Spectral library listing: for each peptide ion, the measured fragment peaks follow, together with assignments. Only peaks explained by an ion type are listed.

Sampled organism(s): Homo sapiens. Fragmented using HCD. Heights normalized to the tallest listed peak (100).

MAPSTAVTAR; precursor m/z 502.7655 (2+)
m=155.083 i=5 "int(TA-H2O)"
m=157.098 i=13 "int(PS-CO)"
m=167.083 i=5 "int(PS-H2O)"
m=169.098 i=1 "int(AP)"
m=173.093 i=1 "int(TA)"
m=175.091 i=27 "a_2"
m=175.121 i=6 "y_1"
m=185.094 i=18 "int(PS)"
m=203.086 i=12 "b_2"
m=246.157 i=2 "y_2"
m=268.131 i=9 "int(PST-H2O)"
m=286.142 i=3 "int(PST)"
m=300.679 i=15 "y_6-H2O++"
m=330.179 i=3 "y_3-NH3"
m=344.192 i=2 "y_7-H2O++"
m=347.206 i=13 "y_3"
m=357.181 i=5 "int(APST)"
m=392.722 i=9 "y_8-H2O++"
m=401.728 i=100 "y_8++"
m=437.246 i=4 "y_9++"
m=446.275 i=22 "y_4"
m=456.250 i=2 "int(PSTAV)"
m=517.313 i=28 "y_5"
m=600.346 i=2 "y_6-H2O"
m=618.362 i=51 "y_6"
m=687.381 i=4 "y_7-H2O"
m=705.395 i=62 "y_7"
m=784.433 i=3 "y_8-H2O"
m=802.448 i=71 "y_8"
m=873.485 i=7 "y_9"
Est. probability: 0.99

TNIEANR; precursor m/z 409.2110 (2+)
m=175.119 i=16 "y_1"
m=188.103 i=5 "a_2"
m=198.087 i=4 "b_2-H2O"
m=199.073 i=3 "b_2-NH3"
m=216.098 i=69 "b_2"
m=243.133 i=4 "int(IE)"
m=272.135 i=9 "y_2-NH3"
m=289.161 i=3 "y_2"
m=301.669 i=2 "y_5++"
m=312.154 i=3 "b_3-NH3"
m=329.183 i=3 "b_3"
m=343.173 i=4 "y_3-NH3"
m=360.199 i=70 "y_3"
m=471.231 i=14 "y_4-H2O"
m=489.241 i=100 "y_4"
m=602.326 i=91 "y_5"
m=699.339 i=10 "y_6-NH3"
m=716.365 i=15 "y_6"
Est. probability: 0.99

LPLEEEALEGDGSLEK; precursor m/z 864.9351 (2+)
m=129.104 i=9 "y_1-H2O"
m=130.087 i=7 "y_1-NH3"
m=147.114 i=17 "y_1"
m=183.150 i=30 "a_2"
m=211.145 i=48 "b_2"
m=258.146 i=11 "y_2-H2O"
m=276.157 i=16 "y_2"
m=324.229 i=8 "b_3"
m=340.187 i=26 "int(PLE)"
m=453.273 i=44 "b_4"
m=469.231 i=27 "int(PLEE)"
m=533.297 i=55 "y_5"
m=582.317 i=29 "b_5"
m=648.326 i=9 "y_6"
m=705.345 i=89 "y_7"
m=711.359 i=35 "b_6"
m=754.400 i=9 "a_7"
m=782.401 i=46 "b_7"
m=808.379 i=11 "y_15++"
m=834.386 i=100 "y_8"
m=895.478 i=13 "b_8"
m=947.467 i=51 "y_9"
m=1018.513 i=57 "y_10"
m=1024.531 i=28 "b_9"
m=1147.557 i=40 "y_11"
m=1196.570 i=10 "b_11"
m=1276.587 i=40 "y_12"
m=1405.661 i=29 "y_13"
m=1518.715 i=14 "y_14"
Est. probability: 0.99

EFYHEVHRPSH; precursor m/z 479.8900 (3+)
m=110.072 i=100 "immonium H"
m=112.087 i=3 "immonium R-NH3"
m=120.081 i=29 "immonium F"
m=136.076 i=73 "immonium Y"
m=156.077 i=47 "y_1"
m=225.098 i=3 "y_2-H2O"
m=239.114 i=7 "int(HE-CO)"
m=243.110 i=3 "y_2"
m=248.635 i=4 "y_4++"
m=249.098 i=10 "int(HE-H2O)"
m=249.123 i=32 "a_2"
m=259.108 i=3 "b_2-H2O"
m=267.108 i=24 "int(HE)"
m=273.135 i=12 "int(YH-CO)"
m=301.129 i=34 "int(YH)"
m=317.164 i=22 "y_5++"
m=333.502 i=28 "y_8+++"
m=340.161 i=17 "y_3"
m=348.166 i=13 "int(HEV-H2O)"
m=366.178 i=9 "int(HEV)"
m=366.698 i=10 "y_6++"
m=387.857 i=13 "y_9+++"
m=393.237 i=3 "int(VHR)"
m=422.217 i=24 "y_7-H2O++"
m=430.173 i=14 "int(YHE)"
m=431.220 i=29 "y_7++"
m=473.889 i=47 "prec-H2O+++"
m=496.264 i=30 "y_4"
m=499.749 i=49 "y_8++"
m=522.278 i=10 "int(EVHR)"
m=540.754 i=9 "b_8-H2O++"
m=559.230 i=10 "b_4-H2O"
m=581.278 i=15 "y_9++"
m=632.799 i=8 "b_10-H2O++"
m=633.319 i=36 "y_5"
m=641.800 i=7 "b_10++"
m=732.391 i=27 "y_6"
m=787.348 i=6 "b_6-H2O"
m=861.429 i=27 "y_7"
m=924.406 i=3 "b_7-H2O"
Est. probability: 0.90